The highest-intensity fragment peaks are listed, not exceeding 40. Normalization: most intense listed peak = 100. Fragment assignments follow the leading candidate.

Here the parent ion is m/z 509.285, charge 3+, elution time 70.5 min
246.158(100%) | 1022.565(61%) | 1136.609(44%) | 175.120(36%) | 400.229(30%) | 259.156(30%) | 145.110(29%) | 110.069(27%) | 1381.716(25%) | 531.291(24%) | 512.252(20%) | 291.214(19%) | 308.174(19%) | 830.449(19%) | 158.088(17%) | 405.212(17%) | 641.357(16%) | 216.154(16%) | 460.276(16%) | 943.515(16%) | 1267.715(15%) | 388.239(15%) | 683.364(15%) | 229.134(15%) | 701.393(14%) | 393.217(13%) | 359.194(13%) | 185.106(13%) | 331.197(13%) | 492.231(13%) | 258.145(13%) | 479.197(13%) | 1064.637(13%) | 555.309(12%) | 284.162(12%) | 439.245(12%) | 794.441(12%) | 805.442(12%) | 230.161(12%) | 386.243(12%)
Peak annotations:
y(1) 175.120
y(2) 246.158
y(5) 531.291
y(7) 701.393
y(8) 830.449
y(9) 943.515
y(12) 1267.715
b(1) 259.156
y(2)-NH3 229.134
tag ion 145.110
Peptide matches:
1) [iTRAQ4plex]-NPARLEGLGLDAR [0.99]
PTMs: an iTRAQ 4-plex tag on the N-terminus
Molecular formula: C62[13C]3H112N21[15N]O20
Calculated mass: 1524.8494 Da
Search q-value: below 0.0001
From protein: Homoserine dehydrogenase (DN052_05875, A0A2W1KJ88)
Protein positions: 50-62
Species: Acidithiobacillus ferrooxidans
Measured neutral mass: 1524.833 Da

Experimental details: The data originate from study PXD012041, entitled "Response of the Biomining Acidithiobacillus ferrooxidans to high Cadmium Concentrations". In terms of species, the sample is from Acidithiobacillus ferrooxidans ATCC 53993. Sample conditions: strain: ATCC 53993; material: cells; itraq mix: control (114), adapted to 100 mM CdSO4 (115), 60 min shock in 75 mM CdSO4 (116). Proteins were digested with trypsin. MS instrument: TripleTOF 5600.